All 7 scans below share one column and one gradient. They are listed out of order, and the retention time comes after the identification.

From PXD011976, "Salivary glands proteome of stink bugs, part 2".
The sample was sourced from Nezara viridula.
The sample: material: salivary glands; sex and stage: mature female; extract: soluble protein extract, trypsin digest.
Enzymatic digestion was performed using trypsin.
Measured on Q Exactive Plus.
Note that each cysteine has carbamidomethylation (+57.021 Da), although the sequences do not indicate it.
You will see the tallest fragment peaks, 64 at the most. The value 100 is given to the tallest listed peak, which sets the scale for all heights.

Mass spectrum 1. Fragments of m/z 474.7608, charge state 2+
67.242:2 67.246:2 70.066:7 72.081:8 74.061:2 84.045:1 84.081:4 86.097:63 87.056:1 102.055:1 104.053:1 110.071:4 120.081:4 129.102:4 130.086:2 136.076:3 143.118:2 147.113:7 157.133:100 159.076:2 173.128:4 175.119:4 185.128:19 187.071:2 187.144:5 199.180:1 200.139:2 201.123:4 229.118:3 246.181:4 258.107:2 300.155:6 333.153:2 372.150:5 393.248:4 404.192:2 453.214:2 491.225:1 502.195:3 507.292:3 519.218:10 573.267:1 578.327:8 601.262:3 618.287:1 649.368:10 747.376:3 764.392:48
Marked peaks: 72.081: imm. V, 84.081: imm. K-NH3, 86.097: imm. L/I, 87.056: imm. N, 120.081: imm. F, 129.102: y1-H2O, 130.086: y1-NH3, 147.113: y1, 157.133: a2, 159.076: int(DA-CO), 185.128: b2, 187.071: int(DA), 201.123: int(ID-CO), 229.118: int(ID), 246.181: y2, 258.107: int(DAA), 300.155: b3, 333.153: int(ANF), 372.150: int(DAAN), 393.248: y3, 404.192: int(AANF), 507.292: y4, 578.327: y5, 649.368: y6, 764.392: y7
Putative IDs:
* AIDAANFVK [99%]
RT: 27.2 min

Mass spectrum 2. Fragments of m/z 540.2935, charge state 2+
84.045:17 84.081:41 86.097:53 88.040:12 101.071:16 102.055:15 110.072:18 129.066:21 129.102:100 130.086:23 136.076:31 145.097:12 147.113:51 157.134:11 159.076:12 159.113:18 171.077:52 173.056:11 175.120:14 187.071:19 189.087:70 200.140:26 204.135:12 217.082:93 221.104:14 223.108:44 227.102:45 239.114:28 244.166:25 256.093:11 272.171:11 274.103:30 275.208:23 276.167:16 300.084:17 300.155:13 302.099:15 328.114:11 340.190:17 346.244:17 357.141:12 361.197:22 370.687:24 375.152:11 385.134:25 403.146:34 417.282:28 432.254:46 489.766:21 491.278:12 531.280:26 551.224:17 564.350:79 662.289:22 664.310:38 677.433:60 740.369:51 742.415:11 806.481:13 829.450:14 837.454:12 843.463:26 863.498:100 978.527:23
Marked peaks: 84.045: imm. E-H2O, 84.081: imm. K-NH3, 86.097: imm. L/I, 88.040: imm. D, 102.055: imm. E, 129.102: y1-H2O, 130.086: y1-NH3, 147.113: y1, 159.076: int(GE-CO), 173.056: int(DG), 187.071: int(GE), 189.087: a2, 200.140: int(AK), 217.082: b2, 256.093: b3-H2O, 274.103: b3, 275.208: y2, 300.155: int(GEI), 302.099: int(DGE), 346.244: y3, 375.152: a4, 385.134: b4-H2O, 403.146: b4, 417.282: y4, 432.254: y8^2, 489.766: y9^2, 531.280: prec-H2O^2, 564.350: y5, 677.433: y6, 806.481: y7, 863.498: y8, 978.527: y9
Putative IDs:
* TDGEIFAAKK [90%]
RT: 17.1 min

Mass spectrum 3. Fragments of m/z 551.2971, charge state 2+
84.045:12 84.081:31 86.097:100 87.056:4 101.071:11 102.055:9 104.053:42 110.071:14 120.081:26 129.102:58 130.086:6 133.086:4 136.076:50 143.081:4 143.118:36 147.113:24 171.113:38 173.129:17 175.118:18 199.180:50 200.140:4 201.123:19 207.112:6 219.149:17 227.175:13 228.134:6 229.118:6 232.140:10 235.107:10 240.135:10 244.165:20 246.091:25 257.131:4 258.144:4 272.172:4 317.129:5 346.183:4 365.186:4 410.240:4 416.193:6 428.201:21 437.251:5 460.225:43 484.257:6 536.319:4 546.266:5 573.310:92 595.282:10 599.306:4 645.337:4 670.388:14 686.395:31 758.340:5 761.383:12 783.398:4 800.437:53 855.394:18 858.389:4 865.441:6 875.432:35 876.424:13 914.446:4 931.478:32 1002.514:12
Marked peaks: 86.097: imm. L/I, 87.056: imm. N, 104.053: imm. M, 143.118: a2, 171.113: b2, 175.118: y1, 199.180: int(IL-CO), 200.140: int(NI-CO), 227.175: int(IL), 228.134: int(NI), 232.140: y2, 246.091: int(MN), 317.129: int(AMN), 346.183: y3, 416.193: b4, 460.225: y4, 573.310: y5, 686.395: y6, 800.437: y7, 914.446: y8-NH3, 931.478: y8, 1002.514: y9
Putative IDs:
* VAMNILNNGR [99%]
RT: 27.0 min

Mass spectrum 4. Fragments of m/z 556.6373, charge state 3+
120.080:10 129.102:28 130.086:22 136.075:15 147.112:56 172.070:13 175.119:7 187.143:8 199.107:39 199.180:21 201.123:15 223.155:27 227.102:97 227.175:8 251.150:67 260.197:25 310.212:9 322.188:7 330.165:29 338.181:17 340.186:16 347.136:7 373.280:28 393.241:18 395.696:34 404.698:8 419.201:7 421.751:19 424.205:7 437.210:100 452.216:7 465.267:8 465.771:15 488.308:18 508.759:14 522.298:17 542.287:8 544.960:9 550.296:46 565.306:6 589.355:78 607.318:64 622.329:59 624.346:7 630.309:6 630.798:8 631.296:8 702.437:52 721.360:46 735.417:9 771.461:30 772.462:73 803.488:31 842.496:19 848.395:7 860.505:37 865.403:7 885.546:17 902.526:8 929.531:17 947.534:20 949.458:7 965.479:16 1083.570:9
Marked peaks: 129.102: y1-H2O, 130.086: y1-NH3, 147.112: y1, 172.070: int(GN), 187.143: y3^2, 199.180: int(LL-CO), 223.155: a2, 227.175: int(LL), 251.150: b2, 260.197: y2, 322.188: b3, 330.165: int(LTD), 373.280: y3, 393.241: y7-H2O^2, 395.696: b8-H2O^2, 404.698: b8^2, 419.201: b4-H2O, 421.751: y8-H2O^2, 424.205: b9-H2O^2, 437.210: b4, 465.267: y9-H2O^2, 488.308: y4, 522.298: a5, 550.296: b5, 589.355: y5, 607.318: b6, 702.437: y6, 721.360: b7, 803.488: y7, 842.496: y8-H2O, 848.395: b9-NH3, 860.505: y8, 865.403: b9, 929.531: y9-H2O, 947.534: y9
Putative IDs:
* HLADIGNSGTLTDLLK [99%]
RT: 40.6 min

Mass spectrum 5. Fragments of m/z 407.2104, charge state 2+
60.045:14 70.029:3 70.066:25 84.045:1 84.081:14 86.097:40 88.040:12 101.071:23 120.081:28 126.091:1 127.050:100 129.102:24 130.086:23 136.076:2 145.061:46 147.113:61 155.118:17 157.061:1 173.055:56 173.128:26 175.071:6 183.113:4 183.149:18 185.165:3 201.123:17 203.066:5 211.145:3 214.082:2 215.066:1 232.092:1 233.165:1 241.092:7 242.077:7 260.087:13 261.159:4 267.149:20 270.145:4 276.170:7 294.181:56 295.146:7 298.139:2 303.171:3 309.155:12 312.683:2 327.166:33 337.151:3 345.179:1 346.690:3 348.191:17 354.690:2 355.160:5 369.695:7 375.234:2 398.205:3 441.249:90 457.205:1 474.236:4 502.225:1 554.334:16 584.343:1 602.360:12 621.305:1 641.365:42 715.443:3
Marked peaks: 60.045: imm. S, 84.081: imm. K-NH3, 86.097: imm. L/I, 88.040: imm. D, 120.081: imm. F, 129.102: y1-H2O, 130.086: y1-NH3, 145.061: a2, 147.113: y1, 173.055: b2, 173.128: int(SI-CO), 175.071: int(DS-CO), 183.113: int(SI-H2O), 201.123: int(SI), 203.066: int(DS), 232.092: a3, 233.165: int(IF-CO), 242.077: b3-H2O, 260.087: b3, 261.159: int(IF), 267.149: int(FF-CO), 276.170: y2-H2O, 294.181: y2, 295.146: int(FF), 348.191: int(SIF), 355.160: b4-H2O, 369.695: y6-H2O^2, 398.205: prec-H2O^2, 441.249: y3, 502.225: b5-H2O, 554.334: y4, 641.365: y5
Putative IDs:
* GDSIFFK [98%]
RT: 31.0 min

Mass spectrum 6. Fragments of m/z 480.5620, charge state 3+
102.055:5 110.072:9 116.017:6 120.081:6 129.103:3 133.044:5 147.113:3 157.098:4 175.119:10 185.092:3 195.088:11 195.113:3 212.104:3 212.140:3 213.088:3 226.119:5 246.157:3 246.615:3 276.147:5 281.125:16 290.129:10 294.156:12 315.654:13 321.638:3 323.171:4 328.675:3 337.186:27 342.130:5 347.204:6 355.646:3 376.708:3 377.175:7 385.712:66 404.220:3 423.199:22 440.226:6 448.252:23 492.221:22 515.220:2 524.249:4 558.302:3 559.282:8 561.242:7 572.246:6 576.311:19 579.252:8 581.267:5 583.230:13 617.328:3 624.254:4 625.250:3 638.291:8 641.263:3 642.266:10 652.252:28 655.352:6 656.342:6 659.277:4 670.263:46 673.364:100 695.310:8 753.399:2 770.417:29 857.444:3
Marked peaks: 102.055: imm. E, 110.072: imm. H, 129.103: int(GV-CO), 133.044: imm. C(cam), 157.098: int(GV), 175.119: y1, 185.092: int(SP), 195.088: b2, 195.113: int(PP), 212.104: b4^2, 226.119: int(PQ), 246.157: y2, 276.147: b3-H2O, 294.156: b3, 323.171: int(PPQ), 328.675: y6-NH3^2, 337.186: y6^2, 347.204: y3, 376.708: y7-H2O^2, 385.712: y7^2, 423.199: b4, 448.252: y4, 558.302: y5-H2O, 559.282: y5-NH3, 576.311: y5, 583.230: b5, 642.266: a6, 652.252: b6-H2O, 655.352: y6-H2O, 656.342: y6-NH3, 670.263: b6, 673.364: y6, 770.417: y7, 857.444: y8
Putative IDs:
* HGVECSPPQTTAR [99%]
RT: 12.5 min

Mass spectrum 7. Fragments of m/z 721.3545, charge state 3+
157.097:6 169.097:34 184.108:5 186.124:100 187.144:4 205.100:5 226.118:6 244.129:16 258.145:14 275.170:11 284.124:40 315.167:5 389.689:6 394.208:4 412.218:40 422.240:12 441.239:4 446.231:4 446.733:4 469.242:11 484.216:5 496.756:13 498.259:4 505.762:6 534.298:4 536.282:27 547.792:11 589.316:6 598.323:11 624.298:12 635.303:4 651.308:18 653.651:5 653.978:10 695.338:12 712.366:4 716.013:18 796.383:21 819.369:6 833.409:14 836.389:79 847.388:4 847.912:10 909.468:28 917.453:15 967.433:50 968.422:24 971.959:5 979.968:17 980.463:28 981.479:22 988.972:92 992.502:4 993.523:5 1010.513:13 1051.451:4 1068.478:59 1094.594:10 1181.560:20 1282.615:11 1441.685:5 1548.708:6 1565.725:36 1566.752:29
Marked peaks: 169.097: b2-NH3, 186.124: b2, 226.118: b5-H2O^2, 244.129: int(DK), 258.145: y2-NH3, 275.170: y2, 284.124: int(PAD), 315.167: int(ADK), 412.218: int(KPAD), 422.240: y3, 469.242: b5, 484.216: y8^2, 498.259: int(PDATL), 536.282: y4, 547.792: b11^2, 589.316: b12-H2O^2, 598.323: b12^2, 624.298: int(PADKPD), 651.308: y5, 819.369: y7-NH3, 836.389: y7, 967.433: y8, 979.968: y18-H2O^2, 980.463: y18-NH3^2, 988.972: y18^2, 1051.451: y9-NH3, 1068.478: y9, 1094.594: b11, 1181.560: y10, 1282.615: y11, 1548.708: y14-NH3, 1565.725: y14
Putative IDs:
* GKPADKPDATLTMNADNFQK [99%]
RT: 23.5 min